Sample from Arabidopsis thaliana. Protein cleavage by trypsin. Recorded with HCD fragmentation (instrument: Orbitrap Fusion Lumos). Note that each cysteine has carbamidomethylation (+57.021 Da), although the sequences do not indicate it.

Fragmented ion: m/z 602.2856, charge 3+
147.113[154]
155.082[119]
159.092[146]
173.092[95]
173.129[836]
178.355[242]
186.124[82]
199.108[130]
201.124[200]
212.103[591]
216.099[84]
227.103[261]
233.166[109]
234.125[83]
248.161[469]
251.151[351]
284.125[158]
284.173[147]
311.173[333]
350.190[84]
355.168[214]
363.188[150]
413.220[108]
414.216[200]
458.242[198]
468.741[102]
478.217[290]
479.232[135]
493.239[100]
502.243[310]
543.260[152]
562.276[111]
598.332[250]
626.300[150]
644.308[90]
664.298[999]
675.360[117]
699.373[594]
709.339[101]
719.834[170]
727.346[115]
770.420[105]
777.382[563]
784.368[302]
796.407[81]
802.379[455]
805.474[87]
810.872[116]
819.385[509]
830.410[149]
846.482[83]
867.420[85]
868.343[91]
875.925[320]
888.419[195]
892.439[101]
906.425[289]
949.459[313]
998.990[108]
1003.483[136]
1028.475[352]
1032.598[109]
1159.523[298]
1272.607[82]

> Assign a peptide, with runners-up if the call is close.
IHYETTGPEIWDDTK - 0.99

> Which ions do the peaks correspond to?
147.113 → y1+
155.082 → internal-GP
159.092 → imm. W
173.092 → y3-H2O++
199.108 → internal-PE-CO
227.103 → internal-PE
248.161 → y2+
251.151 → b2+
284.125 → internal-GPE
363.188 → y3+
414.216 → b3+
478.217 → y4+
493.239 → y8-H2O++
502.243 → y8++
543.260 → b4+
562.276 → b10-H2O++
626.300 → b5-H2O+
644.308 → b5+
664.298 → y5+
727.346 → b6-H2O+
777.382 → y6+
784.368 → b7-H2O+
802.379 → b7+
888.419 → y7-H2O+
906.425 → y7+
1003.483 → y8+
1028.475 → b9+

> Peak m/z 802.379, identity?
m/z 802.379 is labelled b7+, which refers to the first 7 residues (IHYETTG), charge 1+.

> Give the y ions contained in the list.
y1, y2, y3, y4, y5, y6, y7 and y8.

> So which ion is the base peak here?
m/z 664.298 is assigned as y5+, that is, the last 5 residues (WDDTK), charge 1+.

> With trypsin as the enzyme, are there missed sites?
Zero missed sites.